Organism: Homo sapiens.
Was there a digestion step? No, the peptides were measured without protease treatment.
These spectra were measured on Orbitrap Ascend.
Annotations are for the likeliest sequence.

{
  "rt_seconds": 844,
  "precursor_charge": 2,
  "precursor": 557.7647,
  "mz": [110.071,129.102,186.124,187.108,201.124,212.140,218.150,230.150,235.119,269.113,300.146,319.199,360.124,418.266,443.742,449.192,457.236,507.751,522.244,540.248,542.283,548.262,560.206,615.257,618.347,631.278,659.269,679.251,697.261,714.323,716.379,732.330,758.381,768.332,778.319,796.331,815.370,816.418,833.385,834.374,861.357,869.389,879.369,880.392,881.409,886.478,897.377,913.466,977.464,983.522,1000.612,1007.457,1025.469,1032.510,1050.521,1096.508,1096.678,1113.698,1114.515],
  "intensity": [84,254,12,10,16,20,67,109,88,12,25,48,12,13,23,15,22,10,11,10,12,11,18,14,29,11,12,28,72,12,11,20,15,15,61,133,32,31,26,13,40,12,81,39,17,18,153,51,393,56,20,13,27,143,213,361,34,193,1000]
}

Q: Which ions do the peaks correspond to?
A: 110.071: imm(H), 201.124: y2-NH3, 218.150: y2, 235.119: b2, 319.199: y3, 360.124: internal PM[+15.9949]D, 418.266: y4, 449.192: b8++, 560.206: internal PM[+15.9949]DAE, 618.347: y6, 659.269: internal PM[+15.9949]DAEV, 679.251: b6-H2O, 697.261: b6, 732.330: b7-CH4SO, 768.332: a7, 778.319: b7-H2O, 796.331: b7, 833.385: b8-CH4SO, 879.369: b8-H2O, 897.377: b8, 913.466: y9-CH4SO, 977.464: y9, 1007.457: b9-H2O, 1025.469: b9, 1114.515: precursor

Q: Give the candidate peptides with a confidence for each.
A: HPM[+15.9949]DAEVTKA
ID confidence: 99%

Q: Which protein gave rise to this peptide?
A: AP-2 complex subunit alpha-1 (AP2A1, O95782), residues 897 to 906.